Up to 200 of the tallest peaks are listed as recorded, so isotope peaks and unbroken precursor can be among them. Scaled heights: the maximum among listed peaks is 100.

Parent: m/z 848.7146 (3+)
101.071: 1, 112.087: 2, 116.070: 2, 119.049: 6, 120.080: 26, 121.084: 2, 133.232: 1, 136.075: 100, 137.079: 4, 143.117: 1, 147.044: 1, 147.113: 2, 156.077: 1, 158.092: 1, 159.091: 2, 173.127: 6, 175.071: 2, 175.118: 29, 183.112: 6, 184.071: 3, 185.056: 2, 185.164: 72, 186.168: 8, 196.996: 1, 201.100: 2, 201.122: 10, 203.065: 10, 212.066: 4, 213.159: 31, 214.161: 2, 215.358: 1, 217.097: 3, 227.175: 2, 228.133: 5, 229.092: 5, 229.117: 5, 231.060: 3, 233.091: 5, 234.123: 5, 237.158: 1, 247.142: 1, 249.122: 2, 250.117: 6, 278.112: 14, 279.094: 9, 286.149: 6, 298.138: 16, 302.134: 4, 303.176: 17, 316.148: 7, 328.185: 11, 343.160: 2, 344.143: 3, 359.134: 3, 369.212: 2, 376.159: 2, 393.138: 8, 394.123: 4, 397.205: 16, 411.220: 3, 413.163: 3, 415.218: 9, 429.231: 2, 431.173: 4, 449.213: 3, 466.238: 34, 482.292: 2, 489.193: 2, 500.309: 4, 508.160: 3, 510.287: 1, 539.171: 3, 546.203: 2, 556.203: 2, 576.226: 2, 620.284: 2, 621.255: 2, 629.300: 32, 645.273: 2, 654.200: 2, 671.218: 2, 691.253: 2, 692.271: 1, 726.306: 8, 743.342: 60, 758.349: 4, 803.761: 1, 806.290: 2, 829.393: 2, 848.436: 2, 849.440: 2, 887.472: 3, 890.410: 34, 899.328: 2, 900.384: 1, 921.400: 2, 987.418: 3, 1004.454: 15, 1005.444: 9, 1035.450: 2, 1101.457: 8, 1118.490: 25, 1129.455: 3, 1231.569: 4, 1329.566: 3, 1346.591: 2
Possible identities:
1. LVDSIDDYNYDLNNFNYYQR, 99%
Elemental formula: C114H158N28O39
Calculated mass: 2543.1241 Da
Precursor mass error: -0.8 ppm
Bonds covered: 15 of 19
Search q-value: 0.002
Protein match: MPN domain-containing protein (DASC09_045020, A0AAV5QRZ9)
Location: 258-277
Neutral mass: 2543.122 Da
Interpreted peaks: imm Q 101.071 | imm R-NH3 112.087 | imm F 120.080 | imm F isotope 121.084 | imm Y 136.075 | imm Y isotope 137.079 | y1-NH3 158.092 | internal SI-CO 173.127 | internal DS-CO 175.071 | y1 175.118 | internal SI-H2O 183.112 | internal DS-H2O 185.056 | a2 185.164 | a2 isotope 186.168 | internal SI 201.122 | internal DS 203.065 | b2 213.159 | b2 isotope 214.161 | internal LN 228.133 | internal NN 229.092 | internal ID 229.117 | internal DD 231.060 | internal YN-CO 250.117 | internal YN 278.112 | internal DY 279.094 | y2-NH3 286.149 | internal DSI-H2O 298.138 | internal VDS 302.134 | y2 303.176 | internal DSI 316.148 | b3 328.185 | internal DLN 343.160 | internal IDD 344.143 | internal NNF 376.159 | internal DYN 393.138 | internal DDY 394.123 | b4-H2O 397.205 | b4 415.218 | internal DSID 431.173 | y3-NH3 449.213 | y3 466.238 | internal DDYN 508.160 | b5-H2O 510.287 | internal DYNY 556.203 | y4 629.300 | y5-NH3 726.306 | y5 743.342 | b7 758.349 | y6 890.410 | y7-NH3 987.418 | y7 1004.454 | b9 1035.450 | y8-NH3 1101.457 | y8 1118.490 | y9 1231.569 | y10-NH3 1329.566 | y10 1346.591

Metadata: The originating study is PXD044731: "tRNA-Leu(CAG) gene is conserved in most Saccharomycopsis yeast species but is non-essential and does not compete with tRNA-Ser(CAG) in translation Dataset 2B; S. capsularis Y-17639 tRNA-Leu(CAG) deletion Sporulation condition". The biological source of the sample is Saccharomycopsis capsularis. Conditions of this sample: strain: NRRL Y-17639; genotype: tRNA-Leu(CAG) deletion; material: cells; treatment: sporulation condition; medium: YM agar; time: 24 days at 25 °C. Digestion: trypsin. Spectra were acquired on Q Exactive. Fragment m/z values are singly charged equivalents where a charge could be assigned, and as recorded otherwise.